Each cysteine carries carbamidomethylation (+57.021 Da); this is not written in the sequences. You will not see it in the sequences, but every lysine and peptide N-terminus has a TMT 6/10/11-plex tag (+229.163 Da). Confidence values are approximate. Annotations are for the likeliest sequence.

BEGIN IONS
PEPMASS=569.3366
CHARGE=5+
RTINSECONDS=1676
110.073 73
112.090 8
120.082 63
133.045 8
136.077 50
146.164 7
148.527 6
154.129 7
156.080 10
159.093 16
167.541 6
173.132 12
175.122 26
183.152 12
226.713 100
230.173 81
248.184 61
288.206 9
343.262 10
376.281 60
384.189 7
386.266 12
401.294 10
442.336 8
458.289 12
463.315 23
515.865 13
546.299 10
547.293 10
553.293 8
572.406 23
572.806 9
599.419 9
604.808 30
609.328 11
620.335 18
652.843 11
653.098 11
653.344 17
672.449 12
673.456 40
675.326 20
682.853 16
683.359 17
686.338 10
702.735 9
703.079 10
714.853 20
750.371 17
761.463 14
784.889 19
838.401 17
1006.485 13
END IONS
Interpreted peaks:
immonium Y 136.077
tag ion 230.173
y(1) 376.281
y(2) 463.315
y(5)++ 515.865
b(5)++ 547.293
y(6)++ 572.406
b(6)++ 604.808
y(4) 673.456
b(7)++ 686.338
b(8)++ 714.853
b(9)++ 750.371
b(10)-H2O++ 784.889
Match: M[Oxidation]EDDKDYGASLLKPISK
How sure: 99%
Theoretical neutral mass: 2841.5969 Da; Bonds covered: 10 of 16; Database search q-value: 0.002; Measured neutral mass: 2841.647 Da

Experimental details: The origin of the sample is Arabidopsis thaliana. Sample details: material: whole seedlings. The peptides come from proteins digested with trypsin. Spectra were recorded on Q Exactive using HCD fragmentation.